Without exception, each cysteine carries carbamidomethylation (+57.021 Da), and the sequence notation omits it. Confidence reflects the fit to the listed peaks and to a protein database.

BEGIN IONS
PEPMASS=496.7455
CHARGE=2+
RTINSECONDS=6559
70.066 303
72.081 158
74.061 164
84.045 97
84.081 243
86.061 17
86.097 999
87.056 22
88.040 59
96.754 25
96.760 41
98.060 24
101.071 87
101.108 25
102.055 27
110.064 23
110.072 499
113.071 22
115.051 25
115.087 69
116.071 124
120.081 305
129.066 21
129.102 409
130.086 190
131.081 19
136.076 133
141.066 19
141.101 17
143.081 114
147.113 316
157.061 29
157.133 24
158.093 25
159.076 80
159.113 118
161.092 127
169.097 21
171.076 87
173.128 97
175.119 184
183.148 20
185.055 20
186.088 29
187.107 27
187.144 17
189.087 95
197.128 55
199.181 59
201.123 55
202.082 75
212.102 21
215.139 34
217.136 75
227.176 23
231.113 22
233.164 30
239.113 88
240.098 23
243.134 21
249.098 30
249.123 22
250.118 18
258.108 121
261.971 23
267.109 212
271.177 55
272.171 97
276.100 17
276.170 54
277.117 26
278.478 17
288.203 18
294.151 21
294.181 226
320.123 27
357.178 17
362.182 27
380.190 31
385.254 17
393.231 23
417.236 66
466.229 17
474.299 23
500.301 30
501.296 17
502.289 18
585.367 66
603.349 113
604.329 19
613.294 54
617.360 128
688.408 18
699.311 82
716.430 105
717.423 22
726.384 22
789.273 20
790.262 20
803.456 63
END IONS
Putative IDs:
1) HEIFGDFK	99%
Theoretical neutral mass: 991.4763 Da
Cleavages seen: 5 of 7
Measured neutral mass: 991.476 Da
Order taken from the database: H1-E2, G5-D6
Peak assignments: 84.045: imm E-H2O, 84.081: imm K-NH3, 86.097: imm L/I, 88.040: imm D, 101.108: imm K, 102.055: imm E, 110.072: imm H, 120.081: imm F, 129.102: y1-H2O, 130.086: y1-NH3, 147.113: y1, 239.113: a2, 249.098: b2-H2O, 267.109: b2, 276.170: y2-H2O, 294.181: y2, 320.123: int FGD, 362.182: b3-H2O, 380.190: b3, 466.229: y4, 613.294: y5, 699.311: b6, 726.384: y6

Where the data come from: This sample is of Trichoplax sp. H2 origin. Sample conditions: material: whole animals. Protease for the digest: trypsin. Spectra were acquired by HCD fragmentation; the instrument was Q Exactive.